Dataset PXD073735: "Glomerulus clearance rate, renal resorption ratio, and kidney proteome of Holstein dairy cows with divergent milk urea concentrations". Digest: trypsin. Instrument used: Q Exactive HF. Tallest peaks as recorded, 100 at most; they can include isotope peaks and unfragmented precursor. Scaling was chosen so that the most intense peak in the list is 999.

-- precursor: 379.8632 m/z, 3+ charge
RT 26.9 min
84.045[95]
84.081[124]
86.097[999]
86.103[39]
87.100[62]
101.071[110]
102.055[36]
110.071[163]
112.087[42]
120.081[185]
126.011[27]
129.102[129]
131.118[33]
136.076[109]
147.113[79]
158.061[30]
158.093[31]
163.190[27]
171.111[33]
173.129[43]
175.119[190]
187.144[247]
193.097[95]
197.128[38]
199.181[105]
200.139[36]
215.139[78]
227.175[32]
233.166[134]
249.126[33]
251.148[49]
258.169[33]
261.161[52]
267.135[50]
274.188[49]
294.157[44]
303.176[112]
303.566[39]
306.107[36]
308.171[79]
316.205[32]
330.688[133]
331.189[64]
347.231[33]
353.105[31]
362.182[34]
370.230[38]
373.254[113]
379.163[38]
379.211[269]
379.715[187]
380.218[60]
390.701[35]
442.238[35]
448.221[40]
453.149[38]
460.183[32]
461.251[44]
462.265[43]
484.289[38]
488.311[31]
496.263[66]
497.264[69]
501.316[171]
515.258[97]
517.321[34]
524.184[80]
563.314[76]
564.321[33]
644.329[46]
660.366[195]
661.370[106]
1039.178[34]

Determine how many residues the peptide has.
Residues: 10.

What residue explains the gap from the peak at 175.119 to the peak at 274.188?
The separation is 99.069, consistent with valine (V) at residue mass 99.068.

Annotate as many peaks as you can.
84.045 [imm. Q-NH3], 86.097 [imm. L/I], 87.100 [imm. L/I iso1], 101.071 [imm. Q], 112.087 [imm. R-NH3], 158.093 [y1-NH3], 175.119 [y1], 274.188 [y2], 373.254 [y3], 453.149 [b4], 484.289 [y4-NH3], 501.316 [y4], 524.184 [b5]

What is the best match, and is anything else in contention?
M[Oxidation]TGM[Oxidation]ALQVVR
Reliability: 0.99